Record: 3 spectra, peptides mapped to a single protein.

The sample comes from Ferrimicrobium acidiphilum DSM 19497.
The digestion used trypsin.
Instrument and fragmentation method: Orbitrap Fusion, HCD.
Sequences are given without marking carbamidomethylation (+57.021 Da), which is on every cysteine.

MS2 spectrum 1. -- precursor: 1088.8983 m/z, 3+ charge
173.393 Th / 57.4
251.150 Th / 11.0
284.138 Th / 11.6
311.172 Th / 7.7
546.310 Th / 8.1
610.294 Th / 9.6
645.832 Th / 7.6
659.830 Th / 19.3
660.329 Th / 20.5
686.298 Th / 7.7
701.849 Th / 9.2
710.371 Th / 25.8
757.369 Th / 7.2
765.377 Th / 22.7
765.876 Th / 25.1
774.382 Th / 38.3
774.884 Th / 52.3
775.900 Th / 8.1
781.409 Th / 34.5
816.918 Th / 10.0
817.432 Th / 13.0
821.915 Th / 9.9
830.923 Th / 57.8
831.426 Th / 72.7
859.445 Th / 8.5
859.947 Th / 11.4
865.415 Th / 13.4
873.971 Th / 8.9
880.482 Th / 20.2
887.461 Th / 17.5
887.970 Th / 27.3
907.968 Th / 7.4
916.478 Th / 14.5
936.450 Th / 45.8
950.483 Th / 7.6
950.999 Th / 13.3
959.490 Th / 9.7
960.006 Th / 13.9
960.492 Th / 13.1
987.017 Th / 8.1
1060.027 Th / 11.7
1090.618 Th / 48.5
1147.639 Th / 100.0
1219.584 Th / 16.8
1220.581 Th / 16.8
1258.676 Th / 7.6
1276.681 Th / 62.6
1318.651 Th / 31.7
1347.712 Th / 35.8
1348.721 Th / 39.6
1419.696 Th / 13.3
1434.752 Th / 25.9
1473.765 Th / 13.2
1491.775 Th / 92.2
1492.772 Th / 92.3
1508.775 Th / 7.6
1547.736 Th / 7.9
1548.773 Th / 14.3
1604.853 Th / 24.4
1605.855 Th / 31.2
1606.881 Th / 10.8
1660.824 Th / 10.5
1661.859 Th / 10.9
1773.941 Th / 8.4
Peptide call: LHPGETTEAPWVTQLLGSAEGPIVATTDFVK
Confidence in the match: 0.99
Not ruled out: none close
Labelled peaks:
251.150 b2
284.138 internal PW
610.294 b11 2+
659.830 b12 2+
660.329 b12 2+ M+1
710.371 y6
765.377 b14-H2O 2+
765.876 b14-NH3 2+
774.382 b14 2+
774.884 b14 2+ M+1
781.409 y7
821.915 b15-H2O 2+
830.923 b15 2+
831.426 b15 2+ M+1
865.415 b8
880.482 y8
887.461 b16 2+
936.450 b9
950.483 b18-H2O 2+
959.490 b18 2+
1090.618 y10
1147.639 y11
1219.584 b11
1220.581 b11 M+1
1258.676 y12-H2O
1276.681 y12
1318.651 b12
1347.712 y13
1348.721 y13 M+1
1419.696 b13
1434.752 y14
1473.765 y15-H2O
1491.775 y15
1492.772 y15 M+1
1547.736 b14
1604.853 y16
1605.855 y16 M+1
1660.824 b15
1773.941 b16

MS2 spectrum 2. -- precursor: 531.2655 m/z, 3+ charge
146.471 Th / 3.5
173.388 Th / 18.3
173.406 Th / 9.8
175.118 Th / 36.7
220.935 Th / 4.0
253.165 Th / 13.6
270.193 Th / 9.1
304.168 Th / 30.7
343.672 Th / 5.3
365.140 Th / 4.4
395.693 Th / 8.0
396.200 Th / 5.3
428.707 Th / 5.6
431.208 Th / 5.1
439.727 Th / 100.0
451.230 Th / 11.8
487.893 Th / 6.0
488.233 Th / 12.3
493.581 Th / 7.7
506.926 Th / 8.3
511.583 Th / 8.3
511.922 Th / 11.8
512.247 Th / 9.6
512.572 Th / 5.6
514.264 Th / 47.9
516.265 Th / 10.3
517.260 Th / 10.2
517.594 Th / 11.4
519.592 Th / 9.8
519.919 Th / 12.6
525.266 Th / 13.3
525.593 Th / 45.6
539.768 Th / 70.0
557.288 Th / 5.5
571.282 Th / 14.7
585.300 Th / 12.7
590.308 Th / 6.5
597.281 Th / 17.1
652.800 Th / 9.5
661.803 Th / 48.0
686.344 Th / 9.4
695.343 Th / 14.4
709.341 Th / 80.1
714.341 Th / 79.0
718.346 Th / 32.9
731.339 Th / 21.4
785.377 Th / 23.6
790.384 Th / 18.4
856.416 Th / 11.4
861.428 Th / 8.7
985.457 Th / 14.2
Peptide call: LREDAEAAERFER
Confidence in the match: 0.99
Not ruled out: none close
Labelled peaks:
175.118 y1
253.165 b2-NH3
270.193 b2
304.168 y4 2+
395.693 y6-NH3 2+
428.707 b8 2+
439.727 y7 2+
451.230 y3
514.264 b4
525.266 p-H2O 3+
525.593 p-NH3 3+
539.768 y9 2+
571.282 b10 2+
585.300 b5
590.308 y4-NH3
597.281 y10 2+
652.800 y11-H2O 2+
661.803 y11 2+
686.344 a6
709.341 b12 2+
714.341 b6
731.339 y12-NH3 2+
785.377 b7
790.384 y6-NH3
856.416 b8
861.428 y7-NH3
985.457 b9

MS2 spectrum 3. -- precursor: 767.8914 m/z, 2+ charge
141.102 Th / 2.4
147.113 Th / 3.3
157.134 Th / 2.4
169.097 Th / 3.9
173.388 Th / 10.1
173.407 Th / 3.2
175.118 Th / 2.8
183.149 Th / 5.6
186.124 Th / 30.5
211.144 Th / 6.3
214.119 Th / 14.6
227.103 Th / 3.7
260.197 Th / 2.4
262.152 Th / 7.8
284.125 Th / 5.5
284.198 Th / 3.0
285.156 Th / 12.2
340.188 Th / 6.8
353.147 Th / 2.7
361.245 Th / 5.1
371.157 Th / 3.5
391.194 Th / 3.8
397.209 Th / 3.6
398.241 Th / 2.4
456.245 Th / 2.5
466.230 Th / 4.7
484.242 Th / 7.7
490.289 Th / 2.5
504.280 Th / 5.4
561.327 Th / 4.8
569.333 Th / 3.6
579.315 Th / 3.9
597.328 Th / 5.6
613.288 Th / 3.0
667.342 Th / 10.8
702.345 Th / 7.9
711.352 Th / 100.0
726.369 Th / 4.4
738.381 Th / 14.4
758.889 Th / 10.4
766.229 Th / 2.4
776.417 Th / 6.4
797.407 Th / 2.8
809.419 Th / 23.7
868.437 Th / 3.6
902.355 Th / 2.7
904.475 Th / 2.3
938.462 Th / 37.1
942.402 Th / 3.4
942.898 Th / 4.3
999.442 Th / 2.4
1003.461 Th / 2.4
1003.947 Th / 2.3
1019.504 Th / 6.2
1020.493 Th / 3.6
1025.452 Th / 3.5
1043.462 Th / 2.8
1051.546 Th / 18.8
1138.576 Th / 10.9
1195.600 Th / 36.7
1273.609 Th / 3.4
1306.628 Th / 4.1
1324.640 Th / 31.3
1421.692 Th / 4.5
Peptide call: LPEGSIEAAYLESR
Confidence in the match: 0.99
Not ruled out: none close
Labelled peaks:
175.118 y1
183.149 a2
211.144 b2
227.103 internal PE
262.152 y2
284.125 internal PEG
340.188 b3
371.157 internal PEGS
391.194 y3
397.209 b4
456.245 a5
466.230 b5-H2O
484.242 b5
504.280 y4
569.333 a6
579.315 b6-H2O
597.328 b6
613.288 internal PEGSIE
667.342 y5
702.345 y13-H2O 2+
711.352 y13 2+
726.369 b7
738.381 y6
758.889 p-H2O 2+
797.407 b8
809.419 y7
868.437 b9
938.462 y8
1051.546 y9
1138.576 y10
1195.600 y11
1306.628 y12-H2O
1324.640 y12
1421.692 y13

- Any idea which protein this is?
  Pyruvate dehydrogenase E1 component (aceE, A0A0D8FY29).

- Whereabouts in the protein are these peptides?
  LPEGSIEAAYLESR (499-512), LREDAEAAERFER (841-853), LHPGETTEAPWVTQLLGSAEGPIVATTDFVK (854-884).

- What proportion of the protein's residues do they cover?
  Coverage 6% (58/963 residues).